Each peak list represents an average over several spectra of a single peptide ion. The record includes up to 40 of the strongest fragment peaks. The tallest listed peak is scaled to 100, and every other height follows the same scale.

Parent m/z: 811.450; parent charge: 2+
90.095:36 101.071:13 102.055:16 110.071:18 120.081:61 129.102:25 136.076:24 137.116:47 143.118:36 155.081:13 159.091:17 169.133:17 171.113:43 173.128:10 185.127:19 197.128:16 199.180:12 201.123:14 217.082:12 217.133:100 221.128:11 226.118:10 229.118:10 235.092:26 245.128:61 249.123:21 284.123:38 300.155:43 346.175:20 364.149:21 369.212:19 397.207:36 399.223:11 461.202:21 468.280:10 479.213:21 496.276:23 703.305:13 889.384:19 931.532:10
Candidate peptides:
1. GIEVK(+8)PGEIVIPFTD (90%)
Modified residues: a heavy SILAC label on K5
Calculated monoisotopic mass: 1620.8854 Da
Intensity explained: 44%
Species: Escherichia coli
Stretches of unproven order: G1-I2, K5-I9, V10-I11, P12-F13, T14-D15
Explained peaks: E immonium (102.055); F immonium (120.081); a2 (143.118); b2 (171.113); y2-H2O (217.082); y2 (235.092); int PGE (284.123); b3 (300.155); int PFT (346.175); y3-H2O (364.149); int PGEI (397.207); b4 (399.223); y4-H2O (461.202); y4 (479.213); int PGEIV (496.276); b9 (931.532)

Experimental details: Sample origin: Escherichia coli. Fragment ions were generated by HCD.